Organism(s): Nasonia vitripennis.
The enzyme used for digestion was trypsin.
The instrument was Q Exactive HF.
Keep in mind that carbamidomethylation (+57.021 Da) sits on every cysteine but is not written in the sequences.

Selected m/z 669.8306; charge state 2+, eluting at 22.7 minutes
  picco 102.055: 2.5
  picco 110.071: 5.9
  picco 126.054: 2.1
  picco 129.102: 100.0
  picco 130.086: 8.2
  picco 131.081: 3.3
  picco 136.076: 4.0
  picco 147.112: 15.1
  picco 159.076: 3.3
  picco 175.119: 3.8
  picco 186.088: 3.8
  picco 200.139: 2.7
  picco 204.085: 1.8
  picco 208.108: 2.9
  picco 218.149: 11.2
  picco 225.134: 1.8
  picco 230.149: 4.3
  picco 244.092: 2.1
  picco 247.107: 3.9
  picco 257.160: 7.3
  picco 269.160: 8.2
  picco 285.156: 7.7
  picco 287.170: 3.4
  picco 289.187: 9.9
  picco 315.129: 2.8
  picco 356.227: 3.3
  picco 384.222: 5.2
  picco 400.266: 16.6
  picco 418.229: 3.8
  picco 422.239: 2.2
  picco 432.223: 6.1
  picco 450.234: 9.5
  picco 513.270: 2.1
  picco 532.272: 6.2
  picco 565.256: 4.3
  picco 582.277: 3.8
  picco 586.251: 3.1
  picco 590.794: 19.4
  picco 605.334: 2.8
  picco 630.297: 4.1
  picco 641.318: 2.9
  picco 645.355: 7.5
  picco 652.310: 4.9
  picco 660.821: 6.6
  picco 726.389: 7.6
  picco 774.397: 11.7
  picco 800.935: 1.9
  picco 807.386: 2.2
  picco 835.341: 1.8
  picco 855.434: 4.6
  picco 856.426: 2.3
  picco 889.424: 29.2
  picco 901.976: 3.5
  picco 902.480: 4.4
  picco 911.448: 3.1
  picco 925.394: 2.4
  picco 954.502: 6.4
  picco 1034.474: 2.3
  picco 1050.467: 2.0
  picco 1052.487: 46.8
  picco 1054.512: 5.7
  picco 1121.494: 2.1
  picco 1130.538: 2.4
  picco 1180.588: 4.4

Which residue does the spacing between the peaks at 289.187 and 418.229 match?
Observed 129.042, residue mass 129.043, matched to glutamate (E).

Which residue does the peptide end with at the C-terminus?
K, lysine.

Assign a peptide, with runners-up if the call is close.
GTKYDELNEAAK [high, 99%]

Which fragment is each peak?
102.06 (imm(E)) | 129.10 (y1-H2O) | 130.09 (y1-NH3) | 131.08 (a2) | 136.08 (imm(Y)) | 147.11 (y1) | 159.08 (b2) | 200.14 (y2-H2O) | 218.15 (y2) | 230.15 (internal TK) | 244.09 (internal NE) | 269.16 (b3-H2O) | 287.17 (b3) | 289.19 (y3) | 315.13 (internal NEA) | 418.23 (y4) | 422.24 (a4) | 432.22 (b4-H2O) | 450.23 (b4) | 532.27 (y5) | 565.26 (b5) | 582.28 (y10-NH3++) | 590.79 (y10++) | 641.32 (y11++) | 645.36 (y6) | 660.82 (prec-H2O++) | 774.40 (y7) | 807.39 (b7) | 889.42 (y8) | 1034.47 (y9-H2O) | 1050.47 (b9) | 1052.49 (y9) | 1180.59 (y10)
Probably co-isolated: AGGVVVEPNDPRK, 2+, precursor 669.36. Ions: 186.09 (b3) | 285.16 (b4) | 384.22 (b5) | 400.27 (y3) | 726.39 (y6) | 855.43 (y7) | 954.50 (y8)